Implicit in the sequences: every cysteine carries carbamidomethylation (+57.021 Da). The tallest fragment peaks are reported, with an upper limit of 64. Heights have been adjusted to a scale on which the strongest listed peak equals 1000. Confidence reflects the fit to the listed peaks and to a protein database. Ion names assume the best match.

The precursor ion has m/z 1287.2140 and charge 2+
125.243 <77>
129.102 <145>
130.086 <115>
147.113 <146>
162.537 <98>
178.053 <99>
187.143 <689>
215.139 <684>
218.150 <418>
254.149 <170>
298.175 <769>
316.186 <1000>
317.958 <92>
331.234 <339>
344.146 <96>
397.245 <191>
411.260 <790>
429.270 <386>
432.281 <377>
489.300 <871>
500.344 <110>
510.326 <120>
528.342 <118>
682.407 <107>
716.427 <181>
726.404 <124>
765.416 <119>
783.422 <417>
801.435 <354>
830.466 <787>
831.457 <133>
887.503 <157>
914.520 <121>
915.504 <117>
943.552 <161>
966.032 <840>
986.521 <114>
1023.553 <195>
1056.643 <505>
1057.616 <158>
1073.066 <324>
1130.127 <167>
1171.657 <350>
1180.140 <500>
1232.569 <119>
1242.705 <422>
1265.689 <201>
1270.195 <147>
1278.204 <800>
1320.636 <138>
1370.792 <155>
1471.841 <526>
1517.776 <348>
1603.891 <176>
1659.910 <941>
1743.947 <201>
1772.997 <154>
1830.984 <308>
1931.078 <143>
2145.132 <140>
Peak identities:
* 129.102 = y1-H2O
* 130.086 = y1-NH3
* 147.113 = y1
* 187.143 = a2
* 215.139 = b2
* 218.150 = y2
* 298.175 = b3-H2O
* 316.186 = b3
* 331.234 = y3
* 411.260 = b4-H2O
* 429.270 = b4
* 432.281 = y4
* 489.300 = y5
* 500.344 = a5
* 510.326 = b5-H2O
* 528.342 = b5
* 716.427 = y7
* 726.404 = b7-H2O
* 783.422 = b8-H2O
* 801.435 = b8
* 830.466 = y8
* 914.520 = b9
* 915.504 = y18++
* 943.552 = y9
* 966.032 = y19++
* 986.521 = b19++
* 1023.553 = y20++
* 1056.643 = y10
* 1073.066 = y21++
* 1171.657 = y11
* 1180.140 = y23++
* 1242.705 = y12
* 1278.204 = precursor-H2O++
* 1370.792 = y13
* 1471.841 = y14
* 1517.776 = b15
* 1659.910 = y16
* 1743.947 = b17
* 1772.997 = y17
* 1931.078 = y19
* 2145.132 = y21
Proposed peptides:
  TLTLVDTGIGMTKADLINNLGTIAK	0.50
  TLTIVDTGIGMTKADLINNLGTIAK	0.50
The sequence fits with Ile and with Leu.
Precursor neutral mass: 2572.413 Da

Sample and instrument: Species: Homo sapiens. The sample: material: UPS1 protein standard spike-in; dose: 600 fmol UPS1; method: Q Exactive shotgun LC-MS/MS. The protease used was trypsin. Fragmentation was done with HCD.